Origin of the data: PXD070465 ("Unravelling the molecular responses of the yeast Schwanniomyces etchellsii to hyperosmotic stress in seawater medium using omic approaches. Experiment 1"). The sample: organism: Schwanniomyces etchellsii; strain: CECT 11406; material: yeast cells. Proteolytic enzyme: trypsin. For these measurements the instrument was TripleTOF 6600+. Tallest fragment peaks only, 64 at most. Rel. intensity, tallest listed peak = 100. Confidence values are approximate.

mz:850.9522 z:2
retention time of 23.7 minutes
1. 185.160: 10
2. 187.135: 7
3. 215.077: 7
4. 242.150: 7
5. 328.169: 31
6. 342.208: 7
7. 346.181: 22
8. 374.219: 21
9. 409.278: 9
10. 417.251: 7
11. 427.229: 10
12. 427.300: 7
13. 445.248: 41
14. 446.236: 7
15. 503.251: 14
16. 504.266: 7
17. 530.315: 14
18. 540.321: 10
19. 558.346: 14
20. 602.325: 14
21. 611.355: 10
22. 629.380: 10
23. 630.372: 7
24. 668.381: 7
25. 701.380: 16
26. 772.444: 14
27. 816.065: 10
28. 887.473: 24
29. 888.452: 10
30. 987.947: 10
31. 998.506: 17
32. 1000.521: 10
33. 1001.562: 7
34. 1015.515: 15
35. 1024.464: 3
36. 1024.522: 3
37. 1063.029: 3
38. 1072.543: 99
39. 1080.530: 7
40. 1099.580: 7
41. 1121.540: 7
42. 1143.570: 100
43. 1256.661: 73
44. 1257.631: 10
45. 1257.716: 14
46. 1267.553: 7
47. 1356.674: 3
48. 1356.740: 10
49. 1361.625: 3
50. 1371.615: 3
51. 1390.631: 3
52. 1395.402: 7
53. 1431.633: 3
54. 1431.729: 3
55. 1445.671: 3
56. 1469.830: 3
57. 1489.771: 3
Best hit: MTIVLAGQDAVVEQAR
Confidence: 99%
Modifications: none; Chemical formula: C72H125N21O24S; Share of listed intensity explained: 71%; Bonds covered: 11 of 15; Precursor neutral mass: 1699.890 Da
Peak identities: 374.219 (y3+ +QAR), 503.251 (y4+ +E), 602.325 (y5+ +V), 701.380 (y6+ +V), 772.444 (y7+ +A), 887.473 (y8+ +D), 1015.515 (y9+ +Q), 1072.543 (y10+ +G), 1143.570 (y11+ +A), 1256.661 (y12+ +L), 346.181 (b3+ +MTI), 445.248 (b4+ +V), 629.380 (b6+ +LA), 1000.521 (b10+), 1099.580 (b11+ +V), 998.506 (y9-NH3+), 328.169 (b3-H2O+), 427.229 (b4-H2O+), 540.321 (b5-H2O+), 611.355 (b6-H2O+), 668.381 (b7-H2O+), 417.251 (a4+), 242.150 (int. LAG)